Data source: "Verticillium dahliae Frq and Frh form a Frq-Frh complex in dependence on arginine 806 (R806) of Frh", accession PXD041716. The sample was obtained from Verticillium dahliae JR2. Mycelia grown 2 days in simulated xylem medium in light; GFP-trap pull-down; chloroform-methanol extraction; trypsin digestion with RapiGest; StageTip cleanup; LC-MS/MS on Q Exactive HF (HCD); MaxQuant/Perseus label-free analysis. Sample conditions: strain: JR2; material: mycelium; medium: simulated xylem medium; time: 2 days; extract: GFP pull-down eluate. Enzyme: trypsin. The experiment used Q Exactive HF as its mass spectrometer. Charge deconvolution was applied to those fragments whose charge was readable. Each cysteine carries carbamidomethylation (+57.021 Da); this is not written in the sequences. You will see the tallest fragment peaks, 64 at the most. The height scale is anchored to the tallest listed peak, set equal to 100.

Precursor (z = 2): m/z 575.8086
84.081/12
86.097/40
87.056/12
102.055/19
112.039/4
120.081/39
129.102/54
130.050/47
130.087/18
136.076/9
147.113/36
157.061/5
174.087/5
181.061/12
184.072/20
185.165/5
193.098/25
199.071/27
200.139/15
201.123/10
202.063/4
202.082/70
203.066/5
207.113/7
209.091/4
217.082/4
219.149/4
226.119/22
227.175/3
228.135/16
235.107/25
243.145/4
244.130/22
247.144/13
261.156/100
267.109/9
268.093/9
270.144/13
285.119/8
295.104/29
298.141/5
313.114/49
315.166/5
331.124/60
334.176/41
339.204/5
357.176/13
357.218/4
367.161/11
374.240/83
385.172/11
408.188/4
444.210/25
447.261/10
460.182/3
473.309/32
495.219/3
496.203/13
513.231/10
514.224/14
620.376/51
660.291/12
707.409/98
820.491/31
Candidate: [+42.0106]-SSNLSFVLNK
Certainty: very high
Modified residues: acetylation on the N-terminus | Theoretical neutral mass: 1149.6030 Da | Mass error: -0.3 ppm | Matched intensity: 81% | Cleavages seen: 9 of 9 | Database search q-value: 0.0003 | From protein: L-arabinitol 4-dehydrogenase (BJF96_g8666, A0A2J8BTK9) | Residues: 2-11 | Organism: Verticillium dahliae | Order taken from the database: none
Peak annotations: Imm-K-NH3 (84.081), Imm-L/I (86.097), Imm-N (87.056), a1 (102.055), Imm-F (120.081), y1-H2O (129.102), b1 (130.050), y1-NH3 (130.087), y1 (147.113), int(SN-CO) (174.087), int(SN-H2O) (184.072), b2-H2O (199.071), int(NL-CO) (200.139), int(LS) (201.123), int(SN) (202.082), int(SF-CO) (207.113), b2 (217.082), int(FV-CO) (219.149), int(NL) (228.135), int(SF) (235.107), y2-H2O (243.145), y2-NH3 (244.130), int(FV) (247.144), y2 (261.156), b3-H2O (313.114), int(SNL) (315.166), b3 (331.124), int(SFV) (334.176), y3 (374.240), b4 (444.210), int(LSFV) (447.261), y4 (473.309), b5-H2O (513.231), y5 (620.376), y6 (707.409), y7 (820.491)